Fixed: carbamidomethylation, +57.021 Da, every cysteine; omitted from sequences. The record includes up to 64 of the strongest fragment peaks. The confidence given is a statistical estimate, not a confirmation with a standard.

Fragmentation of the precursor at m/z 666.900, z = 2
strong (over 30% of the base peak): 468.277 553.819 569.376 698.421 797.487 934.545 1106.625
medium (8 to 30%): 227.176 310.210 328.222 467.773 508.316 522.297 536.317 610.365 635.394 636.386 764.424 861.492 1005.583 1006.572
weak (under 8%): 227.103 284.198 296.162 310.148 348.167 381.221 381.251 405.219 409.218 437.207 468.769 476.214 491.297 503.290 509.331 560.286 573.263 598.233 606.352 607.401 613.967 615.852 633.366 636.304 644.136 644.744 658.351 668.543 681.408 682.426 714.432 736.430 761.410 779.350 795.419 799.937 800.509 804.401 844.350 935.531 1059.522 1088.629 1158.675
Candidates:
1. LITAHVEPLLAR (confident)
Molecular formula: C61H105N17O16
Calculated monoisotopic mass: 1331.7925 Da
Explained intensity: 72%
Cleavages seen: 9 of 11
Species: Homo sapiens
Order taken from the database: L9-A11
Annotation: [(227.103, "int(EP)"), (227.176, "b2"), (310.148, "int(TAH)"), (310.210, "b3-18"), (328.222, "b3"), (381.251, "b4-18"), (409.218, "int(TAHV)"), (467.773, "y8^2"), (503.290, "y9^2"), (536.317, "b5"), (553.819, "y10^2"), (569.376, "y5"), (610.365, "y11^2"), (635.394, "b6"), (698.421, "y6"), (736.430, "a7"), (764.424, "b7"), (797.487, "y7"), (861.492, "b8"), (934.545, "y8"), (1005.583, "y9"), (1088.629, "y10-18"), (1106.625, "y10"), (1158.675, "b11")]

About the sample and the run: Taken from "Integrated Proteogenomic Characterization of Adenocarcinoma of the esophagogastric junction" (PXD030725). The sample analysed here came from Homo sapiens. Sample details: material: esophagogastric junction tissue. The proteins were cleaved with trypsin. The spectra were recorded on autoflex.